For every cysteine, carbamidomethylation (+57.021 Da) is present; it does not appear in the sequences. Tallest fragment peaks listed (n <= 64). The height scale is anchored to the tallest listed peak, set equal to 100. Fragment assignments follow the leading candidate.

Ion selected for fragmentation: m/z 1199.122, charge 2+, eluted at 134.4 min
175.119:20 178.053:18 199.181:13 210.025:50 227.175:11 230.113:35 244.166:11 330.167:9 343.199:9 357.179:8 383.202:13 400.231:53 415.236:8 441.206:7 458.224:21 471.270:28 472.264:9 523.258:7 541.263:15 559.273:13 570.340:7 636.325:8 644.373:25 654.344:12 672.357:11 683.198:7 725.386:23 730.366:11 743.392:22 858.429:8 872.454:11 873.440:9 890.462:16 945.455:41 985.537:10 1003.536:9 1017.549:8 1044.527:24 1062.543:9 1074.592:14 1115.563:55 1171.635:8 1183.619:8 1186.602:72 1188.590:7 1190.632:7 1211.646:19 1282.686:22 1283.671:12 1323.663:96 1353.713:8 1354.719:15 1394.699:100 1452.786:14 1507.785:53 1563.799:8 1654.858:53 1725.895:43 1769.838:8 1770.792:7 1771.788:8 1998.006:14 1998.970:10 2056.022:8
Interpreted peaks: y(1) +R at 175.12, y(3) +PQ at 400.23, y(4) +A at 471.27, y(5) +V at 570.34, y(6) +C at 730.37, y(7) +Q at 858.43, y(8) +S at 945.46, y(9) +V at 1044.53, y(10) +A at 1115.56, y(11) +A at 1186.60, y(12) +H at 1323.66, y(13) +A at 1394.70, y(14) +L at 1507.79, y(15) +F at 1654.86, y(16) +A at 1725.90, b(2) +TQ at 230.11, b(3) +L at 343.20, b(4) +D at 458.22, b(5) +T at 559.27, b(6) +L at 672.36, b(7) +A at 743.39, b(8) +F at 890.46, b(9) +L at 1003.54, b(10) +A at 1074.59, b(11) +H at 1211.65, b(12) +A at 1282.69, b(13) +A at 1353.71, b(14) +V at 1452.79, b(19) at 1998.01, y(3)-NH3 at 383.20, b(4)-NH3 at 441.21, b(5)-H2O at 541.26, b(6)-H2O at 654.34, b(7)-H2O at 725.39, b(8)-H2O at 872.45, b(8)-NH3 at 873.44, b(9)-H2O at 985.54, internal LDT at 330.17, internal QLD at 357.18
Candidates, best first:
#1 TQLDTLAFLAHAAVSQCVAPQR, probability 0.99
Modified residues: only the fixed ones | Chemical formula: C104H169N31O32S | Monoisotopic mass: 2396.2271 Da | Intensity explained: 78% | Bond coverage: 19 of 21 | Species: Leishmania tarentolae

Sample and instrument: Organisms in this study: Leishmania tarentolae and Trypanosoma cruzi cruzi. The sample was digested using trypsin. These are HCD spectra acquired on Q Exactive.